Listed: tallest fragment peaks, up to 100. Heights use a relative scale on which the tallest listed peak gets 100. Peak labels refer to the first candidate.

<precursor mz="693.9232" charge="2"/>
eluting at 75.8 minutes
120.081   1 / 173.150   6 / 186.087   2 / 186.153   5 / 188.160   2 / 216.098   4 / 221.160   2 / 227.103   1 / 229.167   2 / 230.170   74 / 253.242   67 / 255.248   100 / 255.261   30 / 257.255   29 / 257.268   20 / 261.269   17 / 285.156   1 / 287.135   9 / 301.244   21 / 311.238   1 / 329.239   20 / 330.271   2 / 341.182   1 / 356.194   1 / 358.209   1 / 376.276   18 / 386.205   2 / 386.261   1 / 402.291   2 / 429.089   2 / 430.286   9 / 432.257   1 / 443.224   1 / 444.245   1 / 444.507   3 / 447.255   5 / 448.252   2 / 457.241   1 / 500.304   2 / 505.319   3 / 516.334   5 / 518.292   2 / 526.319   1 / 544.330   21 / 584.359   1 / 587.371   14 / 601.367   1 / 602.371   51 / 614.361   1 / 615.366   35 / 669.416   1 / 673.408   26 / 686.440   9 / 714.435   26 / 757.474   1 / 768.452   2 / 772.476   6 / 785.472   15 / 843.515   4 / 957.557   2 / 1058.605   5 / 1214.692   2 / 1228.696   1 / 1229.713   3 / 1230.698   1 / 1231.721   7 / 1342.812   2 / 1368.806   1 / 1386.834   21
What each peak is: y1 = 376.276 | y2 = 505.319 | y3 = 602.371 | y4 = 673.408 | y5 = 772.476 | y6 = 843.515 | y7 = 957.557 | y8 = 1058.605 | b1 = 329.239 | b2 = 430.286 | b3 = 544.330 | b4 = 615.366 | b5 = 714.435 | b6 = 785.472 | y3-H2O = 584.359 | b3-H2O = 526.319 | b6-NH3 = 768.452 | a1 = 301.244 | a2 = 402.291 | a3 = 516.334 | a4 = 587.371 | a5 = 686.440 | a6 = 757.474 | precursor = 1386.834 | NAV internal = 285.156 | TNA internal = 287.135 | NAVA internal = 356.194 | TNAV internal = 386.205 | whole tag = 230.170
Peptide: [+229.1629]-VTNAVAPEK[+229.1629]
Confidence: 99%
Other candidates: none
Mods: a TMT 6/10/11-plex tag on the N-terminus and a TMT 6/10/11-plex tag on K9; Precursor mass error: +2.5 ppm; Intensity explained: 55%; Backbone bonds with an ion: 8 of 8; Neutral mass: 1385.832 Da; Order taken from the database: none

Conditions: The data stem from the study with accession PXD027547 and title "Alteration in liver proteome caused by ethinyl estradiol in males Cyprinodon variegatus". Sample from Cyprinodon variegatus. Recorded for this sample: run type: fraction series; material: liver; sex: male; TMT mix: 5 ethinyl estradiol 100 ng/L pools and 5 solvent control (DMSO) pools; time: 7 days exposure. The peptides come from proteins digested with trypsin. What were the spectra measured on? LTQ Orbitrap Elite.